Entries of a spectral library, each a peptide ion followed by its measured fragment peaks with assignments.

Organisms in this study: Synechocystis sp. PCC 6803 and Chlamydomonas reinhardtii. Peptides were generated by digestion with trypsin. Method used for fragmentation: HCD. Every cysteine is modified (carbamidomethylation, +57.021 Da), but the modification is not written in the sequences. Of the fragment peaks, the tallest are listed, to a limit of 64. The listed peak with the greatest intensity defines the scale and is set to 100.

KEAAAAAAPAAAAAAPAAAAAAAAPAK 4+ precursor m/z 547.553
129.102 13 y1-H2O
141.102 11 AP-CO internal
143.081 28 AA internal
169.097 36 AP internal
199.181 13
211.107 12
214.119 22 AAA internal
226.275 100
228.134 45
240.134 33 b2-H2O
246.181 8
251.225 7
257.160 13
285.155 11 AAAA internal
311.170 43 b3-H2O
315.201 41 y3
346.690 13
351.346 7
356.193 12
382.207 34 b4-H2O
386.238 18 y4
391.215 14 b9^2
418.231 9
427.232 19
453.244 29 b5-H2O
457.276 25 y5
462.251 18 b11^2
462.752 23
471.256 8 b5
489.737 22
490.779 21 y12^2
497.768 19 b12^2
524.283 40 b6-H2O
528.313 30 y6
533.286 20 b13^2
542.289 13 b6
568.804 14 b14^2
595.318 15 b7-H2O
599.351 27 y7
613.329 32 b7
666.352 11 b8-H2O
670.387 28 y8
684.365 61 b8
692.370 16
705.355 9
707.868 10
708.364 12
728.438 12
741.424 26 y9
769.352 31
804.422 29
812.459 22 y10
852.458 15 b10
856.500 9
868.419 50
883.496 20 y11
923.492 13 b11
924.480 9
979.466 9
980.548 29 y12
994.527 8 b12
1976.190 8
2108.385 9
2178.534 9
Est. probability: 0.85
Lower-ranked matches: EKAAAAAAPAAAAAAPAAAAAAAAPAK (prob. 0.15)

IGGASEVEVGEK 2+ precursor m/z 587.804
147.398 5
152.583 5
152.751 5
168.807 5
171.112 20 b2
186.436 6
217.081 6 SE internal
226.269 32
226.284 12
228.134 23 b3
255.108 6
271.175 12
306.032 5
333.176 15 y3
432.244 19 y4
445.191 5 SEVE internal
528.829 5
561.286 20 y5
660.354 21 y6
789.396 18 y7
876.428 45 y8
947.460 8 y9
1004.487 29 y10
1043.497 8 y11-H2O
1061.507 100 y11
Est. probability: 0.99